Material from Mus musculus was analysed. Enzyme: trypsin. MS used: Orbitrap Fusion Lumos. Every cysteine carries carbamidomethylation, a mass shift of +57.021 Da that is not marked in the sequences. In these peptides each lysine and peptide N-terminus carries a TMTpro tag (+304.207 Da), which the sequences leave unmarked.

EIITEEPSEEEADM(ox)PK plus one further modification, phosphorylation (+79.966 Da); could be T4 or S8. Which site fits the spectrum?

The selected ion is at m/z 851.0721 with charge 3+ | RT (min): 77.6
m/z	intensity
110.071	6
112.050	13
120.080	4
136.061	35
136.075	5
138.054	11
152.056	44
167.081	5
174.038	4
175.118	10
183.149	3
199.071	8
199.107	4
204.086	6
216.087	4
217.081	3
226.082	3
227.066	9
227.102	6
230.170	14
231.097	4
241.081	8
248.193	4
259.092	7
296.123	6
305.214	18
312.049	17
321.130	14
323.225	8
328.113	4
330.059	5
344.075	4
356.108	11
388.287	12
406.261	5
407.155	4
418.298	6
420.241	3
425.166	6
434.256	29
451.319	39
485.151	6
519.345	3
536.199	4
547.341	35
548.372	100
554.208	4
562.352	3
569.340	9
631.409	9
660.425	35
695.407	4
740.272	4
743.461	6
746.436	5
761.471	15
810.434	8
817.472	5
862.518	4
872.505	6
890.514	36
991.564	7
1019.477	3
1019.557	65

Position of the modification: S8. Written out: EIITEEPS(ph)EEEADM(ox)PK. A modification at S8 accounts for b4 at 761.471, b5 at 890.514 and b6 at 1019.557, whereas one at T4 does not.

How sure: 0.99
What each peak is: 199.107 int(EP-CO), 227.102 int(EP), 231.097 int(TE), 241.081 int(EE-H2O), 259.092 int(EE), 305.214 tag ion, 406.261 a1, 434.256 b1, 451.319 y1, 519.345 a2, 547.341 b2, 548.372 y2, 631.409 y3-CH4SO, 660.425 b3, 695.407 y3, 743.461 b4-H2O, 746.436 y4-CH4SO, 761.471 b4, 810.434 y4, 817.472 y5-CH4SO, 862.518 a5, 872.505 b5-H2O, 890.514 b5, 991.564 a6, 1019.557 b6